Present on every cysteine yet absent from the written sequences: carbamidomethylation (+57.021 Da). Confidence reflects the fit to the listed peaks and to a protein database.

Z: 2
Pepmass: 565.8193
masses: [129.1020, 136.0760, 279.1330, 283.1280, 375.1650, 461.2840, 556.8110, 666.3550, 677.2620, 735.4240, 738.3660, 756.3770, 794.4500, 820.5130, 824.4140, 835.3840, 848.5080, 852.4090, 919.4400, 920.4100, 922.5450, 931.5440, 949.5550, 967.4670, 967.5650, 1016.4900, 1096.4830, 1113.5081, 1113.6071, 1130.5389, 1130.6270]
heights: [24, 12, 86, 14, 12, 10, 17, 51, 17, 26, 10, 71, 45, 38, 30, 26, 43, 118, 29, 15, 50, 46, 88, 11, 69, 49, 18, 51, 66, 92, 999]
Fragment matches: y2 +TY (283.13), y5 +NRI (666.36), y6 +K (794.45), y7 +K (922.55), b6 (735.42), b7 +I (848.51), b8 +T (949.56), b8-H2O (931.54), a7 (820.51), parent-H2O^2 (556.81), parent (1130.63), imm. Y (136.08)
Suggested sequence: (pyro)-QPKKNRITY
ID confidence: 99%
PTMs: cyclisation to pyroglutamate on the N-terminus | Formula: C51H83N15O14 | Calculated mass: 1129.6244 Da | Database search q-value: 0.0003 | Neutral mass: 1129.624 Da | Order not shown by the fragments: Q1-P2, N5-R6

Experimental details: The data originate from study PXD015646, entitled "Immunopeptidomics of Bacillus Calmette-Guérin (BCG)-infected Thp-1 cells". Sample conditions: organism: Homo sapiens infected with Mycobacterium bovis BCG; strain: THP-1; material: macrophage-like cells (PMA-differentiated); treatment: infection with BCG-GFP; extract: HLA class I-bound peptides (W6/32 immunoprecipitation); fraction: pooled odd HPLC fractions. No protease digestion was performed before the peptides were measured. MS used: Orbitrap Fusion Lumos.